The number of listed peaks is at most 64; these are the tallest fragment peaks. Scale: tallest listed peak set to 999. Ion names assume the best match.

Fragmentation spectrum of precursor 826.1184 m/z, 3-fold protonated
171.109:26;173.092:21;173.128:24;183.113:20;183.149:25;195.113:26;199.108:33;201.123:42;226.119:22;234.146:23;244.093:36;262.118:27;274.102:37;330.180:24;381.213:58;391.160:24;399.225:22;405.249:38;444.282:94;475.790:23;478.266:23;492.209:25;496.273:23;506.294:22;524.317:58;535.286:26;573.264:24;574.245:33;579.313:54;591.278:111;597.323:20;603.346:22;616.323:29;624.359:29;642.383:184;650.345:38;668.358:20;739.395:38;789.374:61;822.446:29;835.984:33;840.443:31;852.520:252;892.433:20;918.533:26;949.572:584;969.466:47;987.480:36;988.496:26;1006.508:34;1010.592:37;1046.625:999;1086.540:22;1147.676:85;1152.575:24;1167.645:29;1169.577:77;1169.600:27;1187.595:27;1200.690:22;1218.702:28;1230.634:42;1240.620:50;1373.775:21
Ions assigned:
- 234.146: y2
- 444.282: y4
- 642.383: y6
- 852.520: y8
- 949.572: y9
- 1046.625: y10
- 1147.676: y11
- 1218.702: y12
- 201.123: b2
- 591.278: b5
- 789.374: b7
- 987.480: b9
- 1086.540: b10
- 1187.595: b11
- 1200.690: y12-H2O
- 1373.775: y14-NH3
- 183.113: b2-H2O
- 330.180: b3-H2O
- 573.264: b5-H2O
- 969.466: b9-H2O
- 1169.577: b11-H2O
- 1240.620: b12-H2O
- 173.128: a2
- 173.092: int. TA
- 195.113: int. PP
- 199.108: int. PT
- 244.093: int. NE
- 262.118: int. FN
- 391.160: int. FNE
- 399.225: int. TPTV
- 405.249: int. PPPL
- 492.209: int. TFNE
- 506.294: int. PPLPT
- 597.323: int. PTPTVT
Suggested sequence: VTFNEPTPTVTAATPPPLPTPLSK (confidence 99%)
PTMs: none; Chemical formula: C114H182N26O35; Monoisotopic mass: 2475.3261 Da; Mass error: +2.9 ppm; Bonds covered: 14 of 23; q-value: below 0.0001; Organism: Sordaria macrospora; Measured neutral mass: 2475.333 Da

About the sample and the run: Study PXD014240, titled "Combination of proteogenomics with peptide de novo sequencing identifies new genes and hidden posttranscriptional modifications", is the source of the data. The material is from Sordaria macrospora. Experimental condition: strain: R19027 (wild type); genotype: wild type; genome: PRJNA391581; material: mycelium; time: 7 days; medium: BMM liquid medium; method: trypsin digestion, pH 8. The digestion used trypsin.